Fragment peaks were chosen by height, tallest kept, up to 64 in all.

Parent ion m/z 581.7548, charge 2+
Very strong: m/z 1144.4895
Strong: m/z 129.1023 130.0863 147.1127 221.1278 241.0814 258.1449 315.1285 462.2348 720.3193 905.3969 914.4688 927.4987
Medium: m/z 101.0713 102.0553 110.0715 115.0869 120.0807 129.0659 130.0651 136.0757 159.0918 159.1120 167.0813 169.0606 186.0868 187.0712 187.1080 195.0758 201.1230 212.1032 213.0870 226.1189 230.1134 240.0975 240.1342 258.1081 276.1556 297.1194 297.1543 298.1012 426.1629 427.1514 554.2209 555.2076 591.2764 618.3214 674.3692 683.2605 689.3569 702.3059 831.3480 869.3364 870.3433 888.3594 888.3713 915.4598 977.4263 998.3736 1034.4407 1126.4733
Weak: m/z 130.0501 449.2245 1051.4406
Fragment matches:
y(1) +K: 147.1127
y(2) +E: 276.1556
y(3) +W: 462.2348
y(4) +E: 591.2764
y(5) +E: 720.3193
y(7) +GQ: 905.3969
y(8) +E: 1034.4407
b(2) +QE: 258.1081
b(3) +G: 315.1285
y(1)-H2O: 129.1023
y(1)-NH3: 130.0863
y(2)-H2O: 258.1449
y(5)-H2O: 702.3059
y(6)-NH3: 831.3480
y(7)-NH3: 888.3713
b(2)-H2O: 240.0975
b(2)-NH3: 241.0814
b(3)-H2O: 297.1194
b(3)-NH3: 298.1012
b(4)-NH3: 426.1629
b(5)-H2O: 554.2209
b(5)-NH3: 555.2076
b(6)-H2O: 683.2605
b(7)-H2O: 869.3364
a(1): 101.0713
a(2): 230.1134
internal-EG-H2O: 169.0606
internal-GQ: 186.0868
internal-EG: 187.0712
imm. E: 102.0553
imm. W: 159.0918
Proposed peptide: QEGQEEWEK 99%
Modified residues: none
Molecular formula: C49H71N13O20
Bond coverage: 8 of 8
Order not fixed by the main ion series: none

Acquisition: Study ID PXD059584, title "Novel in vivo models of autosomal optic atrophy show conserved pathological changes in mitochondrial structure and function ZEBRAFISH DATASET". In terms of species, the sample is from Danio rerio. Experimental condition: material: larval heads. The proteins underwent trypsin digestion. Run on Q Exactive. These are deconvoluted peaks, so an ion of higher charge, the precursor included, can appear at its 1+ m/z.